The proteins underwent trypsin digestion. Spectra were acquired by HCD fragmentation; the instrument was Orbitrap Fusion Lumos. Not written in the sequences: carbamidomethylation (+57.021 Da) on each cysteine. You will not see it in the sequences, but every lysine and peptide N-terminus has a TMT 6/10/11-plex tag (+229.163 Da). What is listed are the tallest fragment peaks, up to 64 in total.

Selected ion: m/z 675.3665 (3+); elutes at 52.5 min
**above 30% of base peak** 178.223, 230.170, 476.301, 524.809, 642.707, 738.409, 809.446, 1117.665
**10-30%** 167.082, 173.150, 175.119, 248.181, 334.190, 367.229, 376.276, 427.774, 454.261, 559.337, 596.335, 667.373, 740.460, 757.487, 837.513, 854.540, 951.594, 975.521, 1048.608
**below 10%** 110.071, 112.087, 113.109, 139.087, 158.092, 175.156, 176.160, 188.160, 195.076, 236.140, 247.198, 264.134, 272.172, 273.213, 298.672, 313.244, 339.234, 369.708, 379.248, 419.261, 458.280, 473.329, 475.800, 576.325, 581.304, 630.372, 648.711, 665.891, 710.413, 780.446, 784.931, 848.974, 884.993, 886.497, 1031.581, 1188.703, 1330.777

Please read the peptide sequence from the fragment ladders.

A neutral mass of 2023.078 Da follows from the precursor at m/z 675.3665 with charge 3+.

y ladder as read from the C-terminus, with water plus a proton (19.018) as the base:
y1 376.276: +357.258 = K(+229.16)
y ion 757.487: +381.211 = residues left unassigned
y ion 854.540: +97.053 = P
y ion 951.594: +97.054 = P
Spacing between the final y ion and MH+: 1072.49 = residues left unassigned

b series, read from the N-terminus, beginning at a proton (1.007):
b1 367.229: +366.222 = H with the terminal +229.16
b2 454.261: +87.032 = S
b4 596.335: +142.074 = maybe A + A
b5 667.373: +71.038 = A
b6 738.409: +71.036 = A
b7 809.446: +71.037 = A

Joining the ladders at b 809.446 and y 951.594: 264.05 = residues left unassigned

From these steps alone: HS{142.074}AAA{264.05}PP{381.211}K.

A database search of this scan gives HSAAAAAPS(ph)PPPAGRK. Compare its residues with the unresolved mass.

142.074: AA, 142.074 by calculation
264.05: PS(ph), 264.051 by calculation
381.211: PAGR, 381.212 by calculation
The whole peptide comes to 2023.077 Da, against 2023.078 measured.

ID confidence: 99%
Identified fragments: 110.071 (imm(H)), 112.087 (imm(R-NH3)), 230.170 (tag ion), 298.672 (b4 2+), 334.190 (b5 2+), 339.234 (a1), 367.229 (b1), 369.708 (b6 2+), 376.276 (y1), 379.248 (y5 2+), 419.261 (y6-NH3 2+), 427.774 (y6 2+), 454.261 (b2), 476.301 (y7 2+), 559.337 (y9-H3PO4 2+), 576.325 (int. PPPAGR), 596.335 (b4), 630.372 (y11-H3PO4 2+), 642.707 (p-H3PO4 3+), 665.891 (y12-H3PO4 2+), 667.373 (b5), 710.413 (a6), 738.409 (b6), 740.460 (y5-NH3), 757.487 (y5), 780.446 (y15-H3PO4 2+), 809.446 (b7), 837.513 (y6-NH3), 854.540 (y6), 951.594 (y7), 975.521 (b9-H3PO4), 1117.665 (y9-H3PO4), 1188.703 (y10-H3PO4), 1330.777 (y12-H3PO4)